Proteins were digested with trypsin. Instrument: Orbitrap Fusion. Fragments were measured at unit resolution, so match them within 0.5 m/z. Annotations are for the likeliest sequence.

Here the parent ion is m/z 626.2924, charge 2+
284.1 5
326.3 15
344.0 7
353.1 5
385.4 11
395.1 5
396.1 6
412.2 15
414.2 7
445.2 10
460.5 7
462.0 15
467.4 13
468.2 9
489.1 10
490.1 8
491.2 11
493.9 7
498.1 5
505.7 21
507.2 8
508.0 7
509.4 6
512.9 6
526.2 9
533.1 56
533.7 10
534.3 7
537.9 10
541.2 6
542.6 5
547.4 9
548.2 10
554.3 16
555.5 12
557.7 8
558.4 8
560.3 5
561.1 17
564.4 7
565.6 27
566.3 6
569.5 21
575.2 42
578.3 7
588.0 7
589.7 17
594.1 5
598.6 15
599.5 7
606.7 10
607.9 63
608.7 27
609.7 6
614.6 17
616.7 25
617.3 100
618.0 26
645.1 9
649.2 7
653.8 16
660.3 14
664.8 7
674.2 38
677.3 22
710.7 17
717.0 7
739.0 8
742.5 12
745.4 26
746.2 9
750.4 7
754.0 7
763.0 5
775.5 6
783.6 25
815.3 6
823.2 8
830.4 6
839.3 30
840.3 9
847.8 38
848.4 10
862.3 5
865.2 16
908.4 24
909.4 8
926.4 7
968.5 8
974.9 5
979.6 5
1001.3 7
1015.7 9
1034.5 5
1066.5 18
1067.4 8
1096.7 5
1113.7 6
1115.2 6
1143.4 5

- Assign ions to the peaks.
  y2 at 284.1 | y3 at 412.2 | b5-H2O at 489.1 | b5 at 507.2 | y10²⁺ at 569.5 | y4 at 575.2 | b6 at 578.3 | p-H2O²⁺ at 617.3 | b7-NH3 at 660.3 | y5 at 674.2 | b7 at 677.3 | y6 at 745.4 | y6+i at 746.2 | y7 at 908.4 | y7+i at 909.4 | b9 at 968.5 | y9 at 1066.5 | y9+i at 1067.4

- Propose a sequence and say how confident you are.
  NASAYAVYQQH (99%)

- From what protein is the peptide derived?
  glutamate synthase (ferredoxin) (KP509_38G027700, A0A8T2Q2J3), residues 918 to 928.

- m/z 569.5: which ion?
  m/z 569.5 is assigned as y10²⁺, that is, the last 10 residues (ASAYAVYQQH), charge 2+.

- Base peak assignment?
  The ion p-H2O²⁺ accounts for m/z 617.3: the whole peptide after loss of water.

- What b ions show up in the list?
  b5, b6, b7 and b9.